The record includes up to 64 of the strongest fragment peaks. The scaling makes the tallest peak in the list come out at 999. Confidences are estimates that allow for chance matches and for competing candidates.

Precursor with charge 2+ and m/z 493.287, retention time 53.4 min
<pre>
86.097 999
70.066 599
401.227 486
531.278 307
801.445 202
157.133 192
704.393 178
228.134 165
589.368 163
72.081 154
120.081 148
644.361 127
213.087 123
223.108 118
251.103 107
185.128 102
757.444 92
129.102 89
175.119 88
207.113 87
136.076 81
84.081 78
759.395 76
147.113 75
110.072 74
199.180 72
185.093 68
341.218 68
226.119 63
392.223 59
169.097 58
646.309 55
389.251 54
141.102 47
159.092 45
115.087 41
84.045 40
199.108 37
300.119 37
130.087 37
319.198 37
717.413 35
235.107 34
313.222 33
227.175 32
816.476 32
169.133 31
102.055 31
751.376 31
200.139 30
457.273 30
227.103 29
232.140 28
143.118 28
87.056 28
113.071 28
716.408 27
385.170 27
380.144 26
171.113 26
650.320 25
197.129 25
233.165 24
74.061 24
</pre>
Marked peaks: 175.119 is y1 +R | 389.251 is y3 +IT | 589.368 is y5 +SL | 704.393 is y6 +D | 801.445 is y7 +P | 401.227 is y7^2 | 185.128 is b2 +LA | 392.223 is y7-18^2 | 157.133 is a2 | 141.102 is internal AP-28 | 169.097 is internal AP | 185.093 is internal PD-28 | 199.180 is internal LI-28 | 213.087 is internal PD | 227.175 is internal LI | 300.119 is internal PDS | 70.066 is imm. P | 74.061 is imm. T | 86.097 is imm. L/I
Best candidate: LAPDSLITR
Probability: 0.98
PTMs: none
Elemental formula: C43H76N12O14
Calculated mass: 984.5604 Da
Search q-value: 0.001
Residues the ladder does not order: L1-A2, S5-L6, I7-T8

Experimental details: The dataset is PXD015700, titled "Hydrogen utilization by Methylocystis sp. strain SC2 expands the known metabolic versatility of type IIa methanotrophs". The sample material stems from Methylocystis hydrogenophila. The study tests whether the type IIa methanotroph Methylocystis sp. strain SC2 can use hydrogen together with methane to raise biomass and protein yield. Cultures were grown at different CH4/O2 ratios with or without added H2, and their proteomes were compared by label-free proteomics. Sample conditions: strain: SC2; material: cells. Proteins were proteolysed with trypsin. Instrument used: Q Exactive.